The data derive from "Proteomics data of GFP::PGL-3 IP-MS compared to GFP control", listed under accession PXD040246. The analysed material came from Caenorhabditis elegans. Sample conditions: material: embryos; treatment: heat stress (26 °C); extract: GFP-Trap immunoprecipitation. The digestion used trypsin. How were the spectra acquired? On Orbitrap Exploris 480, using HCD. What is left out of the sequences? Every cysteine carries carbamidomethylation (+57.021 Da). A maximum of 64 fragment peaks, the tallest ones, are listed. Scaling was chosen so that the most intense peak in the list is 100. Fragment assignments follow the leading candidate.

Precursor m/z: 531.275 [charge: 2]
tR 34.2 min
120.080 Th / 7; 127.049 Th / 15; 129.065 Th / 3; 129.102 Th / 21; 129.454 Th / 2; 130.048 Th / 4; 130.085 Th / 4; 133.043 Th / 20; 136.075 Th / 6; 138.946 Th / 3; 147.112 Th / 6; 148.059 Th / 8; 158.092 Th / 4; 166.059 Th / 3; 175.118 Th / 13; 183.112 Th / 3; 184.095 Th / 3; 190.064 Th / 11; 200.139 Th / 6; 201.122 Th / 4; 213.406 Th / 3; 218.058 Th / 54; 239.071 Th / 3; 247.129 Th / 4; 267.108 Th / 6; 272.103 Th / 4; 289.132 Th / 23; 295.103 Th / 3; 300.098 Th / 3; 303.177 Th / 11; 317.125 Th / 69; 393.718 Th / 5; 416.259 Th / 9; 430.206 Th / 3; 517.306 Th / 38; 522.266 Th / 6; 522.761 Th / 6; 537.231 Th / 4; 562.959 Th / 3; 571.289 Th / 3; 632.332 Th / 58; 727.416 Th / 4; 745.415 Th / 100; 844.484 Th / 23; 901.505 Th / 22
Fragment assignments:
175.118	y_1
303.177	y_3
416.259	y_4
517.306	y_5
632.332	y_6
745.415	y_7
844.484	y_8
901.505	y_9
218.058	b_2
317.125	b_3
430.206	b_4
158.092	y_1-NH3
133.043	a_1
190.064	a_2
289.132	a_3
522.266	parent-H2O^2
522.761	parent-NH3^2
129.065	internal-GA
Putative peptide: CGVLDTIGAR
ID confidence: very strong, 99%
Monoisotopic mass: 1060.5335 Da
Matched intensity: 77%
Backbone bonds with an ion: 8 of 9
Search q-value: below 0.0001